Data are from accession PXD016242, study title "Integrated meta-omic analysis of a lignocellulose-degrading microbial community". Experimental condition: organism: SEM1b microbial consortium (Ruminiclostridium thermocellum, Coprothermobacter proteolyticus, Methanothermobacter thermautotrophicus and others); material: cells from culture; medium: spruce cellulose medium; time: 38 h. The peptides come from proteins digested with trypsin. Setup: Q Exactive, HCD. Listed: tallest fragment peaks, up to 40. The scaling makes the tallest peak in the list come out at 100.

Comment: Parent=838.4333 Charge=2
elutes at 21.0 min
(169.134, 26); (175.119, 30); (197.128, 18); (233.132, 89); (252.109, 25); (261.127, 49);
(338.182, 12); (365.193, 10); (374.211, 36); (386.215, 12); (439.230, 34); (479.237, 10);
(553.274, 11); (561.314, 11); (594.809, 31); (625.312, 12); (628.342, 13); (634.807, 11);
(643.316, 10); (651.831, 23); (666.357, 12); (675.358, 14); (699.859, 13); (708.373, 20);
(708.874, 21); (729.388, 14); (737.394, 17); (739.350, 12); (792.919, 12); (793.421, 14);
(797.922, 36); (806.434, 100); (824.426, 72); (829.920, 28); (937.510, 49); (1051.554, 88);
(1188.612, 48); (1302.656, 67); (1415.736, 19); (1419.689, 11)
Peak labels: y1 (175.119), y2 (338.182), y3 (439.230), y4 (553.274), y5 (666.357), y6 (737.394), y7 (824.426), y8 (937.510), y9 (1051.554), y10 (1188.612), y10++ (594.809), y11 (1302.656), y11++ (651.831), y12 (1415.736), y12++ (708.373), b2 (261.127), b3 (374.211), b5 (625.312), b6 (739.350), y11-NH3++ (643.316), y12-NH3++ (699.859), b2-CH4SO (197.128), b5-CH4SO (561.314), b6-CH4SO (675.358), a2 (233.132), prec-CH4SO++ (806.434), prec-NH3++ (829.920), internal NH (252.109), internal INH (365.193), internal INHN (479.237), y12++ M+1 (708.874)
Top hit: M[Oxidation]IINHNISALNTYR (prob. 99%)
Mods: oxidation on M1
Precursor mass error: +0.5 ppm
Intensity explained: 87%
Bonds covered: 12 of 13
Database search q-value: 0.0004
Protein match: Flagellin (fla, L7VMT1)
Protein's organism: Thermoclostridium stercorarium
Measured neutral mass: 1674.852 Da